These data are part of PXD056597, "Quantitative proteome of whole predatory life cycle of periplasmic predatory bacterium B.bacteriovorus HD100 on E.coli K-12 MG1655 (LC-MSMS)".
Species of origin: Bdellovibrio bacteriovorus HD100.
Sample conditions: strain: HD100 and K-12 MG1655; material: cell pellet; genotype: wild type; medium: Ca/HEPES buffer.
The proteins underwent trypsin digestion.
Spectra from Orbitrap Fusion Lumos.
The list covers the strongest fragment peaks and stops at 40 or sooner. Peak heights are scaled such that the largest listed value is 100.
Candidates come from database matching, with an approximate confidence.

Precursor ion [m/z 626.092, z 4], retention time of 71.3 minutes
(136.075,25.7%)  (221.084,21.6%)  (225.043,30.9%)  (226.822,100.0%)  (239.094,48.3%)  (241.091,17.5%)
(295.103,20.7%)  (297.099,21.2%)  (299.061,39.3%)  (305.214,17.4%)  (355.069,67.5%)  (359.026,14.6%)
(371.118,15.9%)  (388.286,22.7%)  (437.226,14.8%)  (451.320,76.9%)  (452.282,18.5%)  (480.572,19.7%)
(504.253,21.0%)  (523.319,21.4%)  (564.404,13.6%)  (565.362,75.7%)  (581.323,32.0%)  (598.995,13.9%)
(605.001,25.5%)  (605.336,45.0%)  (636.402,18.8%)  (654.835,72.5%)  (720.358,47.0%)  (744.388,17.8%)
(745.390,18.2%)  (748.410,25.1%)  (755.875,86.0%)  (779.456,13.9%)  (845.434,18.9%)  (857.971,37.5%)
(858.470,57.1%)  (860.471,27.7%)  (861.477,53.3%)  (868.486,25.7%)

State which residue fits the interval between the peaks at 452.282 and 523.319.
The residue matching the gap of 71.037 is alanine (A), residue mass 71.037.

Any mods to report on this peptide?
Yes, this peptide carries a TMTpro tag on the N-terminus and a TMTpro tag on K17.

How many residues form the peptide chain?
Residues: 17.

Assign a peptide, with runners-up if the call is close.
(tmtpro)-FALPDHAHDMAIVDVNK(tmtpro)
Estimated probability: 99%

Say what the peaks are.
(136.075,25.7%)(unassigned)  (221.084,21.6%)(unassigned)  (225.043,30.9%)(unassigned)  (226.822,100.0%)(unassigned)  (239.094,48.3%)(unassigned)  (241.091,17.5%)(unassigned)
(295.103,20.7%)(unassigned)  (297.099,21.2%)(unassigned)  (299.061,39.3%)(unassigned)  (305.214,17.4%)(whole tag)  (355.069,67.5%)(unassigned)  (359.026,14.6%)(unassigned)
(371.118,15.9%)(unassigned)  (388.286,22.7%)(unassigned)  (437.226,14.8%)(unassigned)  (451.320,76.9%)(y1+)  (452.282,18.5%)(b1+)  (480.572,19.7%)(b10+++)
(504.253,21.0%)(b11+++)  (523.319,21.4%)(b2+)  (564.404,13.6%)(unassigned)  (565.362,75.7%)(y2+)  (581.323,32.0%)(unassigned)  (598.995,13.9%)(unassigned)
(605.001,25.5%)(unassigned)  (605.336,45.0%)(unassigned)  (636.402,18.8%)(b3+)  (654.835,72.5%)(b9++)  (720.358,47.0%)(b10++)  (744.388,17.8%)(unassigned)
(745.390,18.2%)(unassigned)  (748.410,25.1%)(unassigned)  (755.875,86.0%)(b11++)  (779.456,13.9%)(y4+)  (845.434,18.9%)(unassigned)  (857.971,37.5%)(unassigned)
(858.470,57.1%)(unassigned)  (860.471,27.7%)(unassigned)  (861.477,53.3%)(unassigned)  (868.486,25.7%)(unassigned)

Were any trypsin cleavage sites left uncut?
None.

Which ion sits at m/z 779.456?
You are looking at y4+ at m/z 779.456, which corresponds to the last 4 residues (DVNK), charge 1+.

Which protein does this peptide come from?
Rhs family protein (rhs, Q6MQX4), residues 144 to 160.